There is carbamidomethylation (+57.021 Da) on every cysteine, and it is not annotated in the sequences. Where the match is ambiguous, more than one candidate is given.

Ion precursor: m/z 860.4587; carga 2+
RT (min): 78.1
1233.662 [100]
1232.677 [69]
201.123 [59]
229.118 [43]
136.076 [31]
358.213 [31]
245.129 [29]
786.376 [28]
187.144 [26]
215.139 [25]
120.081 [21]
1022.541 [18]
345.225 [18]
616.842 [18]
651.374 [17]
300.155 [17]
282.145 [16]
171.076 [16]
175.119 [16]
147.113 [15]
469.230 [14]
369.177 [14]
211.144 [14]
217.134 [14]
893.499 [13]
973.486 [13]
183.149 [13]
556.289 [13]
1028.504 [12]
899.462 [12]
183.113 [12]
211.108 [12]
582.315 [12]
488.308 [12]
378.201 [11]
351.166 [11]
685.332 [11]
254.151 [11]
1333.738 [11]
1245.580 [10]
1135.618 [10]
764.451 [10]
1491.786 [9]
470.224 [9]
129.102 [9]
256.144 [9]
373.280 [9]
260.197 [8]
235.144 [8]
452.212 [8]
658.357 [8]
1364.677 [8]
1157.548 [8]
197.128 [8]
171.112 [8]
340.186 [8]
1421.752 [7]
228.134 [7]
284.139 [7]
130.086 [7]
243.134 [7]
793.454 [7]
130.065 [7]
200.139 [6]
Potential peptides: {"EVASTPLEEIYDILK": "99%"}
Molecular formula: C78H126N16O27
Explained intensity: 49%
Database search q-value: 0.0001
Taxon: Dehalobacter restrictus
Measured neutral mass: 1718.903 Da
Identified fragments:
129.10 → y1-H2O
130.09 → y1-NH3
136.08 → Imm-Y
147.11 → y1
171.11 → internal VA
183.15 → internal PL-CO
201.12 → a2
211.11 → b2-H2O
211.14 → internal PL
229.12 → b2
243.13 → internal LE
260.20 → y2
282.15 → b3-H2O
300.16 → b3
340.19 → internal PLE
369.18 → b4-H2O
373.28 → y3
469.23 → internal PLEE
470.22 → b5-H2O
488.31 → y4
582.32 → internal PLEEI
616.84 → y10²⁺
651.37 → y5
658.36 → y11-H2O²⁺
764.45 → y6
893.50 → y7
1022.54 → y8
1135.62 → y9
1232.68 → y10
1333.74 → y11
1491.79 → y13
Probably mixed in: TLYVGNLPWSTTSEELTEYFAR, 3+, precursor 859.76. Ions: y1 175.12, b2 215.14, b3 378.20, y4 556.29, y5 685.33, y6 786.38, y7 899.46, y8 1028.50, y9 1157.55

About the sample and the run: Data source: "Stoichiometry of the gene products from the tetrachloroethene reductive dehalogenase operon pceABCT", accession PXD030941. The sample under study is from Dehalobacter restrictus. Peptides were produced with trypsin as the protease. Instrument = Orbitrap Exploris 480; fragmentation = HCD.